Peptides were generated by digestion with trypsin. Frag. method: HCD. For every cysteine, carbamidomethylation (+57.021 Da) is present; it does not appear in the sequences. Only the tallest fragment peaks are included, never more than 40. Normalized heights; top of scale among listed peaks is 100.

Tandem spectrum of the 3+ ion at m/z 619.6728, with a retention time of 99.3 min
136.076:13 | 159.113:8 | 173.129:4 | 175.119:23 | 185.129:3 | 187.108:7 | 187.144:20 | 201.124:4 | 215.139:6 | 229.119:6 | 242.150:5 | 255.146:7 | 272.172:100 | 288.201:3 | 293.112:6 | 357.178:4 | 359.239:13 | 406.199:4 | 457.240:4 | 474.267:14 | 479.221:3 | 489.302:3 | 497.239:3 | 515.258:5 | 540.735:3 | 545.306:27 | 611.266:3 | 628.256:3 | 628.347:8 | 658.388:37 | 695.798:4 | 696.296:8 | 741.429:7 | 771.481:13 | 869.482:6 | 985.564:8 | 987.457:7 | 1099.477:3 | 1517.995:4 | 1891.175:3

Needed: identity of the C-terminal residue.
Arginine (R).

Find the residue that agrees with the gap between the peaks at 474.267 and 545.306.
The spacing of 71.039 matches alanine (A), whose residue mass is 71.037.

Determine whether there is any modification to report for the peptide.
Nope.

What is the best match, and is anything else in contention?
VDQSESILDVLLADALR
Posterior probability: 99%

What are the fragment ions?
y6 (658.388) | y5 (545.306) | y1 (175.119) | y4 (474.267) | y7 (771.481) | y3 (359.239) | y9 (985.564) | b9 (987.457) | a2 (187.108) | y4-NH3 (457.240) | y2 (288.201) | b6-H2O (628.256)

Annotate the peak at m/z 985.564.
The peak at m/z 985.564 is y9: the last 9 residues (DVLLADALR), charge 1+.

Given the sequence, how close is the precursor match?
Against the calculated m/z of 619.6703, the error is +4.0 ppm.